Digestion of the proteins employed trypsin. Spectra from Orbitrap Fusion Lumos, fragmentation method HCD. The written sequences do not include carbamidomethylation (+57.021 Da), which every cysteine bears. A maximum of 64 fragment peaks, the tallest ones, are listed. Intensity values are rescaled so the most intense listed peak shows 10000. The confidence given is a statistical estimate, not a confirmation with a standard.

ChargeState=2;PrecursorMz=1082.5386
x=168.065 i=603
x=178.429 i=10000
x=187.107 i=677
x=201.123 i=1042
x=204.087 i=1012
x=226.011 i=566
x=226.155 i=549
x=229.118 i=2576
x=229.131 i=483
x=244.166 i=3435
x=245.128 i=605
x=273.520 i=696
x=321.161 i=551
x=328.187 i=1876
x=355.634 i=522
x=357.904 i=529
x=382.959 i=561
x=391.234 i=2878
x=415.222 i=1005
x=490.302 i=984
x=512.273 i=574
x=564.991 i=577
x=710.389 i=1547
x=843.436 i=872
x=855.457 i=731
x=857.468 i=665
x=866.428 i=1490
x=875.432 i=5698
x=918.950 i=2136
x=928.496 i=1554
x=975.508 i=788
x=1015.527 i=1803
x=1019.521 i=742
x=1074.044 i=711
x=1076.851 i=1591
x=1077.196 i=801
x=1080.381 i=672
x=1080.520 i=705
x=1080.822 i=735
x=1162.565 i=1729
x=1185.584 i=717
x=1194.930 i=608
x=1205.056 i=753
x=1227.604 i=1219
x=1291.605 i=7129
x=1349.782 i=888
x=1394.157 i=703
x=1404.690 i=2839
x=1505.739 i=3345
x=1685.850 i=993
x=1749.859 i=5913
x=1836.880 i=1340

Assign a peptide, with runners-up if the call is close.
{"VEVSPFTIEM(+15.99)SAFGYVFPK": "near certain, 99%"}

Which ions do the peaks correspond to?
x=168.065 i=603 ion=unknown
x=178.429 i=10000 ion=unknown
x=187.107 i=677 ion=int(VS)
x=201.123 i=1042 ion=a2
x=204.087 i=1012 ion=unknown
x=226.011 i=566 ion=unknown
x=226.155 i=549 ion=y2-H2O
x=229.118 i=2576 ion=b2
x=229.131 i=483 ion=unknown
x=244.166 i=3435 ion=y2
x=245.128 i=605 ion=int(PF)
x=273.520 i=696 ion=unknown
x=321.161 i=551 ion=unknown
x=328.187 i=1876 ion=b3
x=355.634 i=522 ion=unknown
x=357.904 i=529 ion=unknown
x=382.959 i=561 ion=unknown
x=391.234 i=2878 ion=y3
x=415.222 i=1005 ion=b4
x=490.302 i=984 ion=y4
x=512.273 i=574 ion=b5
x=564.991 i=577 ion=unknown
x=710.389 i=1547 ion=y6
x=843.436 i=872 ion=y15-CH4SO^2+
x=855.457 i=731 ion=b8-H2O
x=857.468 i=665 ion=unknown
x=866.428 i=1490 ion=y15-H2O^2+
x=875.432 i=5698 ion=y15^2+
x=918.950 i=2136 ion=y16^2+
x=928.496 i=1554 ion=y8
x=975.508 i=788 ion=unknown
x=1015.527 i=1803 ion=y9
x=1019.521 i=742 ion=unknown
x=1074.044 i=711 ion=unknown
x=1076.851 i=1591 ion=unknown
x=1077.196 i=801 ion=unknown
x=1080.381 i=672 ion=unknown
x=1080.520 i=705 ion=unknown
x=1080.822 i=735 ion=unknown
x=1162.565 i=1729 ion=y10
x=1185.584 i=717 ion=unknown
x=1194.930 i=608 ion=unknown
x=1205.056 i=753 ion=unknown
x=1227.604 i=1219 ion=y11-CH4SO
x=1291.605 i=7129 ion=y11
x=1349.782 i=888 ion=unknown
x=1394.157 i=703 ion=unknown
x=1404.690 i=2839 ion=y12
x=1505.739 i=3345 ion=y13
x=1685.850 i=993 ion=unknown
x=1749.859 i=5913 ion=y15
x=1836.880 i=1340 ion=y16

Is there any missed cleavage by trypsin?
Missed cleavages: none.

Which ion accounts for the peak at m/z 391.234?
Ion: y3. m/z: 391.234. Corresponds to the last 3 residues (FPK), charge 1+.

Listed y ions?
y2, y3, y4, y6, y8, y9, y10, y11, y12, y13, y15 and y16.

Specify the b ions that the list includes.
b2, b3, b4 and b5.